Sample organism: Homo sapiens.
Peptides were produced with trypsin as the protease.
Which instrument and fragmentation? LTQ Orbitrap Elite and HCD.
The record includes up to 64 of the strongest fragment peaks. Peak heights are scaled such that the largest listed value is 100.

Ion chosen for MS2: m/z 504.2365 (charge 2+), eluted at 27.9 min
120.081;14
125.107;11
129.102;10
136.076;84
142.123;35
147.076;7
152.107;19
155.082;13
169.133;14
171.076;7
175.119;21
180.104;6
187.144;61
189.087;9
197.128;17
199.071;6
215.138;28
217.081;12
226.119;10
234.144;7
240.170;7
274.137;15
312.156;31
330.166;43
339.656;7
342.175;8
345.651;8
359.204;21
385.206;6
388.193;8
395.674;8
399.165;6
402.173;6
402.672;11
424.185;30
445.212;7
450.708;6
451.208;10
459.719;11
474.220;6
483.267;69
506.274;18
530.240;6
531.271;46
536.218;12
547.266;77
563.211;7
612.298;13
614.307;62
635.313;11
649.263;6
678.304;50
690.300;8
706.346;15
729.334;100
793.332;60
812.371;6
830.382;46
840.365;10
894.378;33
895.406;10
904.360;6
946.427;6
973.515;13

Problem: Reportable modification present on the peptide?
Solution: Yes, it is modified: oxidation on M7.

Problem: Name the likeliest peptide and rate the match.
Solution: LTDMPQM(ox)R (confidence 95%)

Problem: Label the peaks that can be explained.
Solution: y(1) (175.119); y(4) (547.266); y(4) 2+ (274.137); y(5) (678.304); y(5) 2+ (339.656); y(6) (793.332); y(7) (894.378); b(2) (215.138); b(3) (330.166); y(4)-CH4SO (483.267); y(4)-NH3 (530.240); y(5)-CH4SO (614.307); y(6)-CH4SO (729.334); y(7)-CH4SO (830.382); b(2)-H2O (197.128); b(3)-H2O (312.156); a(2) (187.144)

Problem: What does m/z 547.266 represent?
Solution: The m/z 547.266 peak is y(4), meaning the last 4 residues (PQMR), charge 1+.

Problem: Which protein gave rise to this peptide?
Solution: Fibrinogen alpha chain (FGA, P02671), residues 251 to 258.

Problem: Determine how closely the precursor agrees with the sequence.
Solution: theoretical_mz=504.2361; error=+0.9 ppm.

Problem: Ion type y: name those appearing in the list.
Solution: y1, y4, y5, y6 and y7.